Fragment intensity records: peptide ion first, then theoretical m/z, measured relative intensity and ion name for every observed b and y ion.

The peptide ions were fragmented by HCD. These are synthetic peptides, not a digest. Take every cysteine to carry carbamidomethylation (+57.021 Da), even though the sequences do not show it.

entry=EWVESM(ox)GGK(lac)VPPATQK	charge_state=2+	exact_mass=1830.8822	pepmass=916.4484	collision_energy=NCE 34
#ProductMz INTENSITY label
147.11 3 y1
275.17 2 y2
316.13 11 b2
376.22 6 y3
415.20 3 b3
544.31 9 y5
641.36 100 y6
740.43 7 y7
940.55 2 y8
1054.59 5 y10
1288.66 2 y12
1417.70 2 y13

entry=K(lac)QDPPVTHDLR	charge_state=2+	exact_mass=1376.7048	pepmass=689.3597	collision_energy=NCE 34
#ProductMz INTENSITY label
175.12 19 y1
288.20 32 y2
329.18 16 b2
403.23 3 y3
419.23 9 y7++
444.21 22 b3
467.76 26 y8++
540.29 3 y4
638.31 2 b5
641.34 9 y5
737.38 2 b6
740.40 4 y6
837.46 18 y7
934.51 100 y8
1049.54 11 y9
1177.60 2 y10

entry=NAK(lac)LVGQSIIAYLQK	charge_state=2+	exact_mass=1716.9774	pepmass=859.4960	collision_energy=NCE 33
#ProductMz INTENSITY label
147.11 7 y1
186.09 6 b2
275.17 7 y2
386.20 100 b3
388.26 13 y3
492.28 1 b9++
499.29 20 b4
551.32 16 y4
598.36 7 b5
622.36 20 y5
735.44 11 y6
848.52 4 y7
935.56 8 y8
1063.61 4 y9
1120.64 33 y10
1219.70 23 y11
1332.79 12 y12
1532.90 1 y13

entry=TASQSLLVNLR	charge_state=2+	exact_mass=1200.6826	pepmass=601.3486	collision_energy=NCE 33
#ProductMz INTENSITY label
173.09 35 b2
175.12 9 y1
260.12 6 b3
288.20 4 y2
307.70 1 y5++
388.18 1 b4
402.25 22 y3
471.79 1 y8++
475.21 2 b5
501.31 41 y4
588.30 1 b6
614.40 58 y5
701.38 1 b7
727.48 39 y6
814.51 100 y7
942.57 20 y8
1029.61 50 y9
1100.64 3 y10

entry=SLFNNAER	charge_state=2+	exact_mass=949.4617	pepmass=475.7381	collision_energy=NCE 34
#ProductMz INTENSITY label
175.12 19 y1
201.12 21 b2
302.15 1 y5++
304.16 4 y2
348.19 1 b3
375.20 8 y3
375.68 1 y6++
489.24 21 y4
603.28 49 y5
750.35 100 y6
863.44 1 y7